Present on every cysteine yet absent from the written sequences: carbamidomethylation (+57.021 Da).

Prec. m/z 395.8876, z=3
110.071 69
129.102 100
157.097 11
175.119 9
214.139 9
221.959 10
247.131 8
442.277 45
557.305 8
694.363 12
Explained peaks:
* 175.12 = y1 +R
* 442.28 = y4 +PVA
* 557.31 = y5 +D
* 694.36 = y6 +H
* 157.10 = b2 +GV
* 129.10 = a2
* 110.07 = imm H
Hits: {"GVVVHHDPVAR": 0.99}
PTMs: none
Precursor error: -0.4 ppm
Intensity explained: 90%
Bond coverage: 5 of 10
Precursor neutral mass: 1184.641 Da

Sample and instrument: The sample is from Microbacterium sp. LEw-1055. Recorded for this sample: strain: Viu22. The protease here was trypsin. The instrument used was Q Exactive HF.